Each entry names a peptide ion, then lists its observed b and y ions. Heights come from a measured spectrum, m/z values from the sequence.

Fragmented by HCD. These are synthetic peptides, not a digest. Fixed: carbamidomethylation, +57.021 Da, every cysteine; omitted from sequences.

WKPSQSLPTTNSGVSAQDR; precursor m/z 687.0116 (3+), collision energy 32
175.12 = 17 y(1)
288.64 = 1 y(5)^2
290.15 = 3 y(2)
315.18 = 18 b(2)
338.17 = 3 y(6)^2
357.68 = 2 b(6)^2
410.20 = 1 y(8)^2
418.20 = 8 y(3)
489.24 = 20 y(4)
499.27 = 1 b(4)
513.27 = 21 b(9)^2
576.27 = 100 y(5)
616.80 = 24 y(12)^2
627.32 = 3 b(5)
664.34 = 3 b(12)^2
673.34 = 1 y(13)^2
675.34 = 24 y(6)
692.85 = 2 b(13)^2
714.36 = 9 b(6)
732.36 = 65 y(7)
819.40 = 47 y(8)
821.42 = 3 b(16)^2
827.44 = 24 b(7)
872.93 = 2 y(17)^2
933.44 = 32 y(9)
1025.54 = 4 b(9)
1034.49 = 19 y(10)
1126.59 = 4 b(10)
1135.53 = 10 y(11)
1232.59 = 25 y(12)
1240.63 = 2 b(11)
1384.69 = 2 b(13)

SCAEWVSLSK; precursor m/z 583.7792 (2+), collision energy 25
147.11 = 4 y(1)
234.14 = 11 y(2)
248.07 = 59 b(2)
319.11 = 18 b(3)
347.23 = 4 y(3)
434.26 = 25 y(4)
448.15 = 14 b(4)
533.33 = 18 y(5)
540.26 = 16 y(9)^2
634.23 = 7 b(5)
719.41 = 36 y(6)
733.30 = 5 b(6)
820.33 = 1 b(7)
848.45 = 36 y(7)
919.49 = 100 y(8)
933.41 = 1 b(8)

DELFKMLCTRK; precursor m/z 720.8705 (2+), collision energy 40
147.11 = 38 y(1)
245.08 = 100 b(2)
358.16 = 18 b(3)
404.26 = 5 y(3)
404.71 = 3 y(6)^2
468.76 = 3 y(7)^2
542.29 = 5 y(8)^2
564.29 = 13 y(4)
677.38 = 25 y(5)
764.36 = 2 b(6)
808.42 = 58 y(6)
936.51 = 27 y(7)
1083.58 = 17 y(8)
1196.66 = 3 y(9)

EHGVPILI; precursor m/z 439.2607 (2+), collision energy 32
132.10 = 57 y(1)
245.19 = 32 y(2)
260.63 = 8 b(5)^2
267.11 = 25 b(2)
317.17 = 3 b(6)^2
324.13 = 43 b(3)
423.20 = 100 b(4)
520.25 = 29 b(5)
633.34 = 62 b(6)
746.42 = 12 b(7)

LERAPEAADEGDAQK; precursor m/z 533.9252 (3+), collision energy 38
147.11 = 15 y(1)
235.64 = 6 b(4)^2
243.13 = 5 b(2)
275.17 = 17 y(2)
284.17 = 16 b(5)^2
346.21 = 37 y(3)
348.69 = 22 b(6)^2
384.21 = 20 b(7)^2
399.24 = 22 b(3)
419.72 = 3 b(8)^2
461.24 = 11 y(4)
470.27 = 36 b(4)
477.24 = 2 b(9)^2
518.26 = 62 y(5)
567.32 = 3 b(5)
647.30 = 39 y(6)
679.32 = 4 y(13)^2
696.37 = 100 b(6)
743.84 = 4 y(14)^2
762.33 = 56 y(7)
767.40 = 64 b(7)
833.36 = 19 y(8)
838.44 = 11 b(8)
904.40 = 7 y(9)
953.47 = 16 b(9)

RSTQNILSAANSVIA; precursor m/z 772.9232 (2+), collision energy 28
203.14 = 28 y(2)
407.23 = 5 b(7)^2
450.75 = 5 b(8)^2
486.27 = 9 b(9)^2
521.79 = 32 b(10)^2
578.81 = 12 b(11)^2
587.29 = 5 b(5)
622.32 = 100 b(12)^2
671.86 = 9 b(13)^2
700.37 = 25 b(6)
728.40 = 7 b(14)^2
813.46 = 33 b(7)
900.49 = 17 b(8)
971.53 = 21 b(9)
1042.56 = 24 b(10)
1156.61 = 9 b(11)
1243.64 = 12 b(12)
1342.71 = 33 b(13)

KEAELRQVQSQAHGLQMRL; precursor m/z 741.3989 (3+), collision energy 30
258.14 = 18 b(2)
427.74 = 73 y(7)^2
428.24 = 18 b(7)^2
463.26 = 18 y(8)^2
541.80 = 18 b(9)^2
547.30 = 18 y(4)
585.32 = 18 b(10)^2
649.35 = 18 b(11)^2
660.39 = 18 y(5)
684.87 = 27 b(12)^2
717.41 = 100 y(6)
727.41 = 18 b(6)
753.39 = 27 b(13)^2
781.91 = 9 b(14)^2
826.44 = 18 y(14)^2
854.47 = 55 y(7)
855.47 = 18 b(7)
882.99 = 27 y(15)^2
925.50 = 27 y(8)
954.54 = 18 b(8)
983.03 = 73 y(17)^2
1047.55 = 55 y(18)^2
1053.56 = 9 y(9)
1140.59 = 9 y(10)